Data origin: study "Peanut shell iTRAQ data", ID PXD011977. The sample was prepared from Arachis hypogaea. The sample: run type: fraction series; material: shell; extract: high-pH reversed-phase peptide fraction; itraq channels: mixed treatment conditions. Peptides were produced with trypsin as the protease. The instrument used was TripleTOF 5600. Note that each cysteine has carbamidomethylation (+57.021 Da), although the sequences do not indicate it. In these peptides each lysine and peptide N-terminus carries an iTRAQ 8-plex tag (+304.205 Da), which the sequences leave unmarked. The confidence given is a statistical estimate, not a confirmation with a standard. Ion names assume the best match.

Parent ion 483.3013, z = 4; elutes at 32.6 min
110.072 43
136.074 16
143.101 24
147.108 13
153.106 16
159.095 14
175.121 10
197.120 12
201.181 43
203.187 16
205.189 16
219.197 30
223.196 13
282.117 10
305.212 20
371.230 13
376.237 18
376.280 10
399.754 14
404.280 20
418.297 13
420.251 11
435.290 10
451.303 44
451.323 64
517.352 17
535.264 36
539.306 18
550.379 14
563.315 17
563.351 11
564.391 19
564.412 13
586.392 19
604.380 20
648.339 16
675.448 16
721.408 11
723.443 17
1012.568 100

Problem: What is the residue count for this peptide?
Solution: 12 amino acid residues.

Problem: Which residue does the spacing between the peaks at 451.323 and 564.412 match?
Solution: The gap amounts to 113.089; the matching residue is leucine or isoleucine (L/I) at residue mass 113.084.

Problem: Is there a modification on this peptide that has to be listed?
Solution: None to report.

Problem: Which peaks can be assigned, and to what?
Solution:
y1+ +K: 451.32
y2+ +L: 564.41
b1+ +V: 404.28
b2+ +I: 517.35
b3+ +S: 604.38
b4++ +H: 371.23
b5++ +G: 399.75
b7+ +VD: 1012.57
b8++ +L: 563.32
y3-NH3+: 675.45
y5-NH3++: 451.30
b3-H2O+: 586.39
b4-H2O+: 723.44
a1+: 376.28
internal-SHG: 282.12
immonium H: 110.07
whole tag: 305.21

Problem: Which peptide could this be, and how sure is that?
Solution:
1) VISHGVDLLQLK (confidence 99%)

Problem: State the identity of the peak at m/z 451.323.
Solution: The m/z 451.323 peak is y1+, meaning the last residue (K), charge 1+.

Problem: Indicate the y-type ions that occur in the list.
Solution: y1 and y2.

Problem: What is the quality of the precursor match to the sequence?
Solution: The theoretical m/z is 483.3041, which gives an error of -5.8 ppm.

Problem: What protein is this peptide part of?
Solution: Auxin transport protein BIG (Ahy_Scaffold8g108391, A0A444WN27), residues 1746 to 1757; it is shared, with other genes numbering 1.